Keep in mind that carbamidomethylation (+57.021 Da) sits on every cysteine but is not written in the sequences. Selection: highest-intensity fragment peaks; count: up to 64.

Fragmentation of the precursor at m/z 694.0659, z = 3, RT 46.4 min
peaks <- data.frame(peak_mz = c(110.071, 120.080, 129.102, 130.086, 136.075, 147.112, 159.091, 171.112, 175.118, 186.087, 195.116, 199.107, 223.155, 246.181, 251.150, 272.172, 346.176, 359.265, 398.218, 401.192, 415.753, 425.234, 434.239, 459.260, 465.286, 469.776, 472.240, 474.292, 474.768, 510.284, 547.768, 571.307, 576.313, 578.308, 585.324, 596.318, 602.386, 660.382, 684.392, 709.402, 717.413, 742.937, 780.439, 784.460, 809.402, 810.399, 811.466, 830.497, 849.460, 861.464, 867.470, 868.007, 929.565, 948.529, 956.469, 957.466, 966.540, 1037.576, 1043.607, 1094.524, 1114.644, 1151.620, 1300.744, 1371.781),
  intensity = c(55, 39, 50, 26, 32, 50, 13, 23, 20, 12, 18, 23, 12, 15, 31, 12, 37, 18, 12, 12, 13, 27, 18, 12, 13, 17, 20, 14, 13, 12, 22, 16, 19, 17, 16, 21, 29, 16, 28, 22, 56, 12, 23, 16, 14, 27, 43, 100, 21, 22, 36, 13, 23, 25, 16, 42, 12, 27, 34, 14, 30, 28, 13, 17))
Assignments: 147.11 is y(1), 246.18 is y(2), 359.27 is y(3), 474.29 is y(4), 602.39 is y(5), 717.41 is y(6), 830.50 is y(7), 415.75 is y(7)^2, 929.57 is y(8), 465.29 is y(8)^2, 1043.61 is y(9), 1114.64 is y(10), 1300.74 is y(12), 1371.78 is y(13), 742.94 is y(14)^2, 811.47 is y(15)^2, 868.01 is y(16)^2, 660.38 is y(18)^3, 199.11 is b(2), 346.18 is b(3), 459.26 is b(4), 596.32 is b(5), 709.40 is b(6), 780.44 is b(7), 867.47 is b(8), 434.24 is b(8)^2, 966.54 is b(9), 1037.58 is b(10), 1151.62 is b(11), 576.31 is b(11)^2, 861.46 is b(16)^2, 129.10 is y(1)-18, 130.09 is y(1)-17, 578.31 is b(5)-18, 849.46 is b(8)-18, 425.23 is b(8)-18^2, 948.53 is b(9)-18, 474.77 is b(9)-18^2, 510.28 is b(10)-18^2, 171.11 is a(2), 186.09 is AN internal, 223.16 is IH-28 internal, 251.15 is IH internal, 398.22 is FIH internal, 472.24 is LDKD internal, 110.07 is imm(H), 120.08 is imm(F)
First choice: TPFIHLASVANVLDKDLVK (confident)
Chemical formula: C96H158N24O27
Precursor error: +1.5 ppm
Bond coverage: 18 of 18
From protein: Triosephosphate isomerase (tpiA, A0A2M8TS90)
Residues: 496-514
Organism: Prevotella intermedia
Measured neutral mass: 2079.176 Da
Termini: one end was not made by the enzyme
Order not fixed by the main ion series: none

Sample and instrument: Organism(s): Prevotella intermedia ATCC 25611 = DSM 20706. Sample conditions: strain: ATCC 25611; medium: brain-heart infusion and tryptic soy broth with hemin, vitamin K and cysteine; time: 24 h growth. The digesting enzyme was trypsin. MS instrument: Orbitrap Fusion Lumos.